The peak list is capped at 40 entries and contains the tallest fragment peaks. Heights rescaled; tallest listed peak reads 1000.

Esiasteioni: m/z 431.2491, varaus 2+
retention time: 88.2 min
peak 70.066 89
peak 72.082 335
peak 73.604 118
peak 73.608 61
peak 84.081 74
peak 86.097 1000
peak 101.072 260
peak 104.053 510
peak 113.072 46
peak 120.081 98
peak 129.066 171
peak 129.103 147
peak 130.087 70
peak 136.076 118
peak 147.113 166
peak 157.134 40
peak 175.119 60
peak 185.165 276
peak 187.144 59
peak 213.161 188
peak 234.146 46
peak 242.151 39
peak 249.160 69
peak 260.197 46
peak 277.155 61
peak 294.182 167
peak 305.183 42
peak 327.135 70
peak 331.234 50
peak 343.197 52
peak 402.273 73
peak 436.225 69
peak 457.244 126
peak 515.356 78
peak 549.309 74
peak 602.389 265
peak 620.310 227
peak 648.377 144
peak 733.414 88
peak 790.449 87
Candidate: AGMSLAALK
Est. probability: 0.99
Modifications: none | Calculated monoisotopic mass: 860.4790 Da | Share of listed intensity explained: 53% | Cleavages seen: 8 of 8 | Precursor neutral mass: 860.484 Da | Residues the ladder does not order: none
Ions assigned:
86.097,imm L/I
104.053,imm M
602.389,y6
101.072,a2
129.066,b2
147.113,y1
129.103,y1-H2O
790.449,y8
515.356,y5
84.081,imm K-NH3
402.273,y4
130.087,y1-NH3
343.197,SLAA internal
331.234,y3
260.197,y2

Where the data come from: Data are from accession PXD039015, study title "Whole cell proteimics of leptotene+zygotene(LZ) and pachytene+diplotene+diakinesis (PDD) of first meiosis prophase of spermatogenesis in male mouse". Origin (species): Mus musculus. The proteins were cleaved with trypsin. Peptides were fragmented with HCD and the spectra were recorded on Q Exactive Plus.